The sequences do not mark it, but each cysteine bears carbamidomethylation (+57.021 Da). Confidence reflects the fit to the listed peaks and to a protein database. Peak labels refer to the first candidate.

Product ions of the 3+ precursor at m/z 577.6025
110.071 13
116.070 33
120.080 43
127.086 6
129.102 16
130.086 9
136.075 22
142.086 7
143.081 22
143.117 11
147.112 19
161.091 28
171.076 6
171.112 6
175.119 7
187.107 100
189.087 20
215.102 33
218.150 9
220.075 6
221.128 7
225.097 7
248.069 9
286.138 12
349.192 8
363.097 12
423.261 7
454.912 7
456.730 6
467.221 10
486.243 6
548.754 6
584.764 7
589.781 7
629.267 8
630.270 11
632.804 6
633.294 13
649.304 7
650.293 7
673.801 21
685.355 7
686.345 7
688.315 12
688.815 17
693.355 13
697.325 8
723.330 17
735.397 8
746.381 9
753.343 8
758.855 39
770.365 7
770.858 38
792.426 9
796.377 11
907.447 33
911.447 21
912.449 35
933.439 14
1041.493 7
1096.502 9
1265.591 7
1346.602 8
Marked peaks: 110.07 (immonium H), 120.08 (immonium F), 129.10 (y1-H2O), 130.09 (y1-NH3), 136.08 (immonium Y), 143.12 (int. VA-CO), 147.11 (y1), 171.11 (int. VA), 187.11 (a2), 215.10 (b2), 218.15 (y2), 286.14 (b3), 349.19 (y3), 467.22 (y7 2+), 486.24 (y4), 548.75 (y8 2+), 649.30 (y5), 673.80 (y10 2+), 723.33 (y11 2+), 758.86 (y12 2+), 796.38 (y6), 933.44 (y7), 1096.50 (y8), 1346.60 (y10)
Likeliest peptide: DVAVSYYHFYHMAK (confident)
Molecular formula: C82H111N19O21S
Calculated monoisotopic mass: 1729.7923 Da
Precursor error: -3.8 ppm
Bond coverage: 11 of 13
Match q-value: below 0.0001
Observed mass: 1729.786 Da
Residues whose order the peaks leave open: D1-V2, S5-Y6

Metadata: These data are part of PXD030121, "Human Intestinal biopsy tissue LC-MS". The sample originates from Homo sapiens. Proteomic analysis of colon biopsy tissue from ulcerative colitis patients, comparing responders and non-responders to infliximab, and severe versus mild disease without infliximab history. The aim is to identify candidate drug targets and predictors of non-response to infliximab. Sample details: material: colon biopsy tissue; clinical group: severe ulcerative colitis; treatment: none (no infliximab history). Peptides were produced with trypsin as the protease. Fragmentation by HCD; spectra measured on Orbitrap Exploris 480.